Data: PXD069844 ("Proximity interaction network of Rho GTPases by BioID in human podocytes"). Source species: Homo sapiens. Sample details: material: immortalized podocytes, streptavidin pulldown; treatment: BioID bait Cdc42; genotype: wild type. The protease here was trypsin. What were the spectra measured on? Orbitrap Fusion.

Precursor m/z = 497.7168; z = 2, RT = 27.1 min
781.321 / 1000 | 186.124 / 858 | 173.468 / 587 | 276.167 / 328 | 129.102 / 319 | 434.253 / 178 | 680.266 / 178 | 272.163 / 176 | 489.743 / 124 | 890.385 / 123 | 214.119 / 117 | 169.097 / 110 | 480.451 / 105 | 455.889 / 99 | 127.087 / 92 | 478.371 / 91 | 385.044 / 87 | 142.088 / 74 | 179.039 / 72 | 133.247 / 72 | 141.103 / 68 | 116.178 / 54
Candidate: NVTC[+58.0055]QDTR
Probability correct: 90%
Modifications: carboxymethylation on C4
Formula: C37H63N13O17S
Monoisotopic mass: 993.4186 Da
Precursor error: +0.5 ppm
Explained intensity: 51%
Cleavages seen: 3 of 7
From protein: Vacuolar ATPase assembly protein VMA12 (VMA12, Q8N511)
Neutral mass: 993.419 Da
Stretches of unproven order: N1-V2, C4-D6, T7-R8
Peak identities:
276.167 y2
680.266 y5
781.321 y6
214.119 b2
186.124 a2